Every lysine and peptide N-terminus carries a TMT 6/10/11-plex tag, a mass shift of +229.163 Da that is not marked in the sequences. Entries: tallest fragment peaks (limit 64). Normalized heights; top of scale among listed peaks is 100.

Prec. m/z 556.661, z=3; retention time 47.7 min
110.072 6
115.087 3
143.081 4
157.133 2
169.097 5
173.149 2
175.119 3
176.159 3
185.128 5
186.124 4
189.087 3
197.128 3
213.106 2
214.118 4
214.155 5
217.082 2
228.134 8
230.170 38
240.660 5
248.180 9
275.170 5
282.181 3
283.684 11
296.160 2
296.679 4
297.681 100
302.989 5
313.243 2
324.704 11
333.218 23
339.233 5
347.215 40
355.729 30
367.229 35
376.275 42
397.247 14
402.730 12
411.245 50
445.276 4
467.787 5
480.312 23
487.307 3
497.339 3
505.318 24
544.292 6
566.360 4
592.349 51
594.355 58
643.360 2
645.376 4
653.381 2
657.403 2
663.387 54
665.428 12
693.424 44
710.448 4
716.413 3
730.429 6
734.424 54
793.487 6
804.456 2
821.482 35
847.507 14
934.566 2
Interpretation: HLNVQIAASEK [secure]
Mods: only the fixed ones | Elemental formula: C68[13C]8H128N18[15N]2O21 | Calculated mass: 1666.9772 Da | Intensity explained: 82% | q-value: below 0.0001 | Protein match: Voltage-dependent L-type calcium channel subunit beta-1 (CACNB1, A0A3Q2H9X2)
Peak assignments: imm H (110.072), internal-AA-CO (115.087), internal-AA (143.081), internal-IA-CO (157.133), internal-IA (185.128), internal-NV-CO (186.124), internal-SE-CO (189.087), internal-NV (214.118), internal-SE (217.082), internal-LN (228.134), cleaved tag (230.170), b2++ (240.660), y3++ (296.679), b3++ (297.681), a1 (339.233), b4++ (347.215), b1 (367.229), y1 (376.275), b5-NH3++ (402.730), b5++ (411.245), b6++ (467.787), b2 (480.312), y2-H2O (487.307), y2 (505.318), a3 (566.360), y3 (592.349), b3 (594.355), y4-H2O (645.376), y4 (663.387), a4 (665.428), b4 (693.424), y5-H2O (716.413), y5 (734.424), a5 (793.487), b5-NH3 (804.456), b5 (821.482), y6 (847.507), b6 (934.566)

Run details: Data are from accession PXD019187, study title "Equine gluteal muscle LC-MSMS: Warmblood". The sample comes from Equus caballus. Sample details: strain: Warmblood; material: gluteus medius muscle; mixed groups: myofibrillar myopathy and control horses in one TMT10 set; extract: RIPA buffer protein extract, tryptic peptides. Proteolysis was carried out with trypsin. Acquired on Q Exactive HF.